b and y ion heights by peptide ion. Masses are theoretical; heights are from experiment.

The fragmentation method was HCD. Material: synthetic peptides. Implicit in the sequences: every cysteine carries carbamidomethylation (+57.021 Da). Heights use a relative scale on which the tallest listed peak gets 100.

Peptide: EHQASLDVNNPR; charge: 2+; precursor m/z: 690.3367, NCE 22
175.119 : 1.7 [y1+]
267.109 : 100.0 [b2+]
272.172 : 26.1 [y2+]
386.215 : 8.8 [y3+]
395.167 : 51.3 [b3+]
466.204 : 31.7 [b4+]
500.258 : 19.7 [y4+]
553.237 : 12.2 [b5+]
557.286 : 10.4 [y10++]
599.326 : 27.2 [y5+]
625.815 : 32.6 [y11++]
666.321 : 13.6 [b6+]
714.353 : 44.6 [y6+]
781.348 : 14.5 [b7+]
827.437 : 26.7 [y7+]
880.416 : 7.5 [b8+]
914.469 : 56.2 [y8+]
985.506 : 68.3 [y9+]
994.459 : 4.3 [b9+]
1108.502 : 11.4 [b10+]
1113.565 : 87.1 [y10+]

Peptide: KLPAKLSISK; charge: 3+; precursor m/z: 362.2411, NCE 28
147.113 : 29.8 [y1+]
234.145 : 28.9 [y2+]
242.186 : 8.9 [b2+]
274.176 : 2.1 [y5++]
338.224 : 3.0 [y6++]
347.229 : 6.2 [y3+]
373.742 : 3.2 [y7++]
410.276 : 13.4 [b4+]
422.269 : 100.0 [y8++]
434.261 : 28.7 [y4+]
478.811 : 11.0 [y9++]
547.345 : 19.0 [y5+]
675.440 : 21.1 [y6+]
746.477 : 30.8 [y7+]
843.530 : 5.6 [y8+]

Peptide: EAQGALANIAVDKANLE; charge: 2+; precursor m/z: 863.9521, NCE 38
148.060 : 26.6 [y1+]
201.087 : 70.8 [b2+]
261.145 : 63.3 [y2+]
329.146 : 100.0 [b3+]
375.187 : 11.4 [y3+]
386.167 : 50.0 [b4+]
446.225 : 9.7 [y4+]
457.204 : 63.6 [b5+]
570.288 : 20.2 [b6+]
574.320 : 75.0 [y5+]
689.346 : 58.4 [y6+]
755.368 : 6.8 [b8+]
788.415 : 26.2 [y7+]
859.452 : 39.3 [y8+]
868.452 : 4.3 [b9+]
972.536 : 10.2 [y9+]
1086.579 : 11.8 [y10+]
1153.585 : 1.6 [b12+]
1157.616 : 12.2 [y11+]
1270.700 : 5.2 [y12+]
1352.717 : 1.7 [b14+]
1398.759 : 4.6 [y14+]

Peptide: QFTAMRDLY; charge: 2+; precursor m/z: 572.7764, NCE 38
182.081 : 23.7 [y1+]
276.134 : 6.5 [b2+]
295.165 : 2.0 [y2+]
368.184 : 2.4 [b6++]
377.182 : 2.9 [b3+]
425.697 : 2.2 [b7++]
482.239 : 6.9 [b8++]
566.293 : 19.2 [y4+]
697.334 : 46.7 [y5+]
735.361 : 0.9 [b6+]
768.371 : 54.1 [y6+]
850.388 : 3.5 [b7+]
869.419 : 100.0 [y7+]
1016.487 : 16.7 [y8+]

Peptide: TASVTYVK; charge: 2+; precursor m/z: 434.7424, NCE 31
147.113 : 12.1 [y1+]
173.092 : 45.8 [b2+]
246.181 : 14.5 [y2+]
260.124 : 4.5 [b3+]
409.245 : 12.6 [y3+]
510.292 : 29.8 [y4+]
609.361 : 13.6 [y5+]
696.393 : 100.0 [y6+]
767.430 : 20.5 [y7+]

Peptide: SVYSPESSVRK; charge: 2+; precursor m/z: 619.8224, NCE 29
147.113 : 1.3 [y1+]
187.108 : 29.8 [b2+]
303.214 : 1.6 [y2+]
350.171 : 20.9 [b3+]
353.198 : 0.7 [y6++]
401.725 : 55.6 [y7++]
402.282 : 1.0 [y3+]
437.203 : 11.1 [b4+]
445.241 : 27.3 [y8++]
489.314 : 2.9 [y4+]
526.772 : 53.3 [y9++]
546.770 : 0.5 [b10++]
576.346 : 10.5 [y5+]
663.298 : 0.6 [b6+]
705.389 : 6.3 [y6+]
802.442 : 100.0 [y7+]
889.474 : 49.7 [y8+]
1052.537 : 53.1 [y9+]
1092.532 : 1.5 [b10+]

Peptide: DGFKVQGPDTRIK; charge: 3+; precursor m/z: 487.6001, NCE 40
147.113 : 16.4 [y1+]
173.056 : 9.3 [b2+]
259.176 : 15.6 [y4++]
260.197 : 5.0 [y2+]
320.124 : 6.7 [b3+]
365.216 : 24.5 [y6++]
393.727 : 11.6 [y7++]
416.298 : 6.7 [y3+]
448.219 : 5.5 [b4+]
457.756 : 1.7 [y8++]
507.291 : 4.0 [y9++]
517.346 : 100.0 [y4+]
547.287 : 16.3 [b5+]
571.338 : 10.5 [y10++]
632.373 : 47.0 [y5+]
644.872 : 1.8 [y11++]
673.383 : 2.2 [y12++]
675.346 : 1.0 [b6+]
729.425 : 21.7 [y6+]
732.367 : 3.6 [b7+]
786.447 : 44.2 [y7+]
914.505 : 11.4 [y8+]
1013.574 : 9.8 [y9+]

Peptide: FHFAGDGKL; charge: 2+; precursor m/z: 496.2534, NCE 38
132.102 : 6.4 [y1+]
260.197 : 7.6 [y2+]
285.135 : 100.0 [b2+]
317.218 : 10.3 [y3+]
422.719 : 3.0 [y8++]
432.203 : 22.5 [b3+]
489.267 : 6.3 [y5+]
503.240 : 1.8 [b4+]
560.304 : 7.0 [y6+]
675.289 : 2.9 [b6+]
707.372 : 10.7 [y7+]
732.310 : 2.1 [b7+]

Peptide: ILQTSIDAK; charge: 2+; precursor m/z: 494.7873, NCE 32
147.113 : 16.0 [y1+]
218.150 : 69.2 [y2+]
227.175 : 49.2 [b2+]
267.150 : 2.1 [y5++]
333.177 : 42.3 [y3+]
355.234 : 8.6 [b3+]
381.703 : 4.5 [y7++]
438.245 : 4.2 [y8++]
446.261 : 13.0 [y4+]
533.293 : 34.8 [y5+]
634.341 : 100.0 [y6+]
762.399 : 99.8 [y7+]
875.483 : 47.0 [y8+]

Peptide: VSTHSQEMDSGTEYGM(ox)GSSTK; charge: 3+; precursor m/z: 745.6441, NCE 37
147.113 : 62.7 [y1+]
187.108 : 19.9 [b2+]
248.160 : 30.1 [y2+]
335.193 : 30.5 [y3+]
422.225 : 35.4 [y4+]
425.214 : 41.3 [b4+]
479.246 : 53.5 [y5+]
512.246 : 50.1 [b5+]
640.305 : 40.4 [b6+]
683.303 : 92.6 [y7+]
769.348 : 100.0 [b7+]
846.366 : 85.0 [y8+]
900.388 : 40.6 [b8+]
975.409 : 32.1 [y9+]
1015.415 : 56.9 [b9+]
1159.468 : 23.6 [b11+]